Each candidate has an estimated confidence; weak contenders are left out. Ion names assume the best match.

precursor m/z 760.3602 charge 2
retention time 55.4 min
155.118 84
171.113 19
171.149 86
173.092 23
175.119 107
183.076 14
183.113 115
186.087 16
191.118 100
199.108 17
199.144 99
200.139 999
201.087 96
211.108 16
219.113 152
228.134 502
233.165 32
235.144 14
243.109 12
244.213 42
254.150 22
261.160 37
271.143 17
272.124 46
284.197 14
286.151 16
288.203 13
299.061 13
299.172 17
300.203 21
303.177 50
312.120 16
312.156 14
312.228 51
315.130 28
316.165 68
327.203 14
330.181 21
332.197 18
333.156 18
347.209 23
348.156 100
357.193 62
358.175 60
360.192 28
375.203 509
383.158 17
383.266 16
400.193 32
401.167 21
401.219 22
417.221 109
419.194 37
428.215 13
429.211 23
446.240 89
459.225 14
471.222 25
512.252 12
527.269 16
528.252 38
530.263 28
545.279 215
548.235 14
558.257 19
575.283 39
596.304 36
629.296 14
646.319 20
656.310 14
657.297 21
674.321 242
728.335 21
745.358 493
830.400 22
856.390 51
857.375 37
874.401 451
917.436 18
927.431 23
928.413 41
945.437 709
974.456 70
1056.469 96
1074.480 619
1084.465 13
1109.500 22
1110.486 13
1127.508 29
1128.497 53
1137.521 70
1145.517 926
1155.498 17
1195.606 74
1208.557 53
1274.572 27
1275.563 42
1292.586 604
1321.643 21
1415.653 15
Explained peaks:
  175.12 y1 +R
  303.18 y2 +Q
  417.22 y3 +N
  545.28 y4 +Q
  674.32 y5 +E
  745.36 y6 +A
  874.40 y7 +E
  945.44 y8 +A
  1074.48 y9 +E
  1145.52 y10 +A
  1292.59 y11 +F
  228.13 b2 +NL
  375.20 b3 +F
  446.24 b4 +A
  575.28 b5 +E
  646.32 b6 +A
  286.15 y2-NH3
  400.19 y3-NH3
  527.27 y4-H2O
  528.25 y4-NH3
  656.31 y5-H2O
  657.30 y5-NH3
  728.34 y6-NH3
  856.39 y7-H2O
  857.38 y7-NH3
  927.43 y8-H2O
  928.41 y8-NH3
  1056.47 y9-H2O
  1127.51 y10-H2O
  1128.50 y10-NH3
  1274.57 y11-H2O
  1275.56 y11-NH3
  211.11 b2-NH3
  357.19 b3-H2O
  358.18 b3-NH3
  429.21 b4-NH3
  558.26 b5-NH3
  629.30 b6-NH3
  200.14 a2
  347.21 a3
  173.09 int. AE-CO
  183.08 int. AE-H2O
  191.12 int. FA-CO
  201.09 int. AE
  219.11 int. FA
  233.17 int. LF-CO
  243.11 int. QN
  261.16 int. LF
  272.12 int. AEA
  332.20 int. LFA
  348.16 int. FAE
  401.17 int. AEAE
  419.19 int. FAEA
Ranking: {"NLFAEAEAEQNQR": 0.99}
Modifications: none | Elemental formula: C63H98N20O24 | Calculated monoisotopic mass: 1518.7063 Da | Precursor mass error: -0.3 ppm | Explained intensity: 85% | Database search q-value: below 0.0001 | From protein: Vesicle-fusing ATPase (EHI_004640, C4LYS4) | Order not fixed by the main ion series: N1-L2
Likely also present: VVIAYGSAYGYTQK [z=2] - b2 199.14, b3 312.23, b4 383.27, y5 596.30, y7 830.40, y8 917.44, y9 974.46, y10 1137.52, y11 1208.56, y12 1321.64

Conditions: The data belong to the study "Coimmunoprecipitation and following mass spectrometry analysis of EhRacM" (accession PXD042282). Material from Entamoeba histolytica HM-1:IMSS was analysed. Conditions of this sample: strain: HM-1:IMSS; material: trophozoites; genotype: HA-EhRacM overexpression; treatment: DSP crosslinking; medium: BIS medium; extract: anti-HA co-immunoprecipitation eluate. Peptides were produced with trypsin as the protease. Measurements were performed with Orbitrap Fusion Lumos as the instrument.